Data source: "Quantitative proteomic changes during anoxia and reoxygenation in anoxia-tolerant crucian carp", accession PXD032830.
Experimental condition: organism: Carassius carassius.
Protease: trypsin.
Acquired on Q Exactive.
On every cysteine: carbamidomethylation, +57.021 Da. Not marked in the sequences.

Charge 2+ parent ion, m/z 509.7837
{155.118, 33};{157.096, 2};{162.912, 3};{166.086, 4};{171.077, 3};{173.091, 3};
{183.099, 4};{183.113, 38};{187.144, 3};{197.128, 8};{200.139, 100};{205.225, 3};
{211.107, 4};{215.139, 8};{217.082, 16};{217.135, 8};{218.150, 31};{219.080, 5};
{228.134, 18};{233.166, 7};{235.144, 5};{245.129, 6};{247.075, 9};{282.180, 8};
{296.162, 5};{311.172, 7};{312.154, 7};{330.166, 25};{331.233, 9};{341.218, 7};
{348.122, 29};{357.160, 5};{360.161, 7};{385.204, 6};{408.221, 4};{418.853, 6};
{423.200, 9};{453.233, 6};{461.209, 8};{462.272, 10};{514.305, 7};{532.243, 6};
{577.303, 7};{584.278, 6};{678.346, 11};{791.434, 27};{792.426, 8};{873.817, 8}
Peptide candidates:
1. NLLTDMLAK (99%)
Modifications: none
Chemical formula: C44H79N11O14S
Calculated monoisotopic mass: 1017.5529 Da
Matched intensity: 63%
Bond coverage: 6 of 8
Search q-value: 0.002
Precursor neutral mass: 1017.553 Da
Stretches of unproven order: N1-L2, A8-K9
Fragment ions: 187.14 internal LT-28; 197.13 internal LT-18; 200.14 a2; 211.11 b2-17; 215.14 internal LT; 217.08 internal TD; 218.15 y2; 219.08 internal DM-28; 228.13 b2; 247.08 internal DM; 312.15 internal LTD-18; 330.17 internal LTD; 331.23 y3; 341.22 b3; 348.12 internal TDM; 360.16 internal DML; 461.21 internal LTDM; 462.27 y4; 577.30 y5; 678.35 y6; 791.43 y7